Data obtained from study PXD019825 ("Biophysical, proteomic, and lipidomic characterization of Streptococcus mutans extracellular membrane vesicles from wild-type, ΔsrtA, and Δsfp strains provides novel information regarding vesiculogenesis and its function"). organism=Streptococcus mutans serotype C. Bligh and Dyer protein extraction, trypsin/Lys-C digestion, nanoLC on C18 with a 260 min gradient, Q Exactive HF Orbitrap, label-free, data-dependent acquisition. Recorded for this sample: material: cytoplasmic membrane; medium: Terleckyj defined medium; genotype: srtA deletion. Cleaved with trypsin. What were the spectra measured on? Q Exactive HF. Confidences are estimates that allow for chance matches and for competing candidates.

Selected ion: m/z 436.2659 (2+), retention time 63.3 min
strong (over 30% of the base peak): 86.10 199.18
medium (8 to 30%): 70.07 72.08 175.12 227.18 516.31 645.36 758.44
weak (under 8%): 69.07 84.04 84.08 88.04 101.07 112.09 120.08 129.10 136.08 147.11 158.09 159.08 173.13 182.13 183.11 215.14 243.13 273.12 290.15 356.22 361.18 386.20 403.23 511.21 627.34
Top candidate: ILELLDR
Match probability: 99%
Close rivals: none
Matched intensity: 79%; Cleavages seen: 6 of 6; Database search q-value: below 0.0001; Protein: Sugar-phosphate phosphatase transcriptional regulator SppR (sppR, A0AAX1K154); Position in protein: 10-16; Precursor neutral mass: 870.517 Da; Order taken from the database: none
Ion assignments:
86.10 → imm. L/I
199.18 → a2
645.36 → y5
175.12 → y1
516.31 → y4
758.44 → y6
227.18 → b2
627.34 → y5-H2O
403.23 → y3
290.15 → y2
243.13 → internal-LE
215.14 → internal-LE-CO
273.12 → y2-NH3
84.04 → imm. E-H2O
88.04 → imm. D
356.22 → b3
386.20 → y3-NH3
158.09 → y1-NH3
112.09 → imm. R-NH3